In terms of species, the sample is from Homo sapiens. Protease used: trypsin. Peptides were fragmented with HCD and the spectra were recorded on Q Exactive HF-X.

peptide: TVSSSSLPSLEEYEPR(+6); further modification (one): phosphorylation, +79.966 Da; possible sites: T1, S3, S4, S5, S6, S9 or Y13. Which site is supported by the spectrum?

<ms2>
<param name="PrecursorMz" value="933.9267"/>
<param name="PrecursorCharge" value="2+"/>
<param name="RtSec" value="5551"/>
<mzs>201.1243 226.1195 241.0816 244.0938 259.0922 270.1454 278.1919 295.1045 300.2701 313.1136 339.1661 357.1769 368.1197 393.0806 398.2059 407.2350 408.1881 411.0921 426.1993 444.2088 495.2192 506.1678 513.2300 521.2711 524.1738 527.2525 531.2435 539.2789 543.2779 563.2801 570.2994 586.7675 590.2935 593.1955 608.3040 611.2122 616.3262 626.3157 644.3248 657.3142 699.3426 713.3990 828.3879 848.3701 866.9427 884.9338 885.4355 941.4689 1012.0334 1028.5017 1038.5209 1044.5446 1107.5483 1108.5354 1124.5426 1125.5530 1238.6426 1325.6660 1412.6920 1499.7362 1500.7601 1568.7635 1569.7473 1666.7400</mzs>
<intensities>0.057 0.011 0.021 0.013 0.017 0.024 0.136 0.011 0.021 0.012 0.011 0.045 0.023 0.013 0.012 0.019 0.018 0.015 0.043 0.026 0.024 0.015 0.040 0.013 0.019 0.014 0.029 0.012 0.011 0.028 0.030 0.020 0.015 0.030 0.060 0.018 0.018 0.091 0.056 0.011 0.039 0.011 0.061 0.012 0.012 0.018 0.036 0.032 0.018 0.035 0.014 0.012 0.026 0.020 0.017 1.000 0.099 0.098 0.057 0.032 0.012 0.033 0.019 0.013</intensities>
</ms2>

S3 fits b3 at 368.1197 and y13 at 1499.7362; the alternative, S4, fails to. S3 accounts for b2 at 201.1243 and y14 at 1666.7400, which T1 cannot do. Placement on S3 fits b3 at 368.1197, y12 at 1412.6920 and y13 at 1499.7362; placement on S5 does not. The peptide is TVS(ph)SSSLPSLEEYEPR(+6); the site is S3.

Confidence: near certain, 98%
Fragment ions:
- b2, 201.1243
- int EE-H2O, 241.0816
- int EE, 259.0922
- b3-H3PO4, 270.1454
- y2, 278.1919
- b4-H3PO4, 357.1769
- b3, 368.1197
- y3, 407.2350
- b5-H3PO4, 444.2088
- b5-H2O, 524.1738
- b6-H3PO4, 531.2435
- y9++, 563.2801
- y4, 570.2994
- b6-H2O, 611.2122
- b7-H3PO4, 644.3248
- y5, 699.3426
- y6, 828.3879
- prec-H3PO4++, 884.9338
- prec-H3PO4++ isotope, 885.4355
- y7, 941.4689
- y8, 1028.5017
- y9-H2O, 1107.5483
- y9-NH3, 1108.5354
- y9, 1125.5530
- y10, 1238.6426
- y11, 1325.6660
- y12, 1412.6920
- y13, 1499.7362
- y14-H3PO4, 1568.7635
- y14, 1666.7400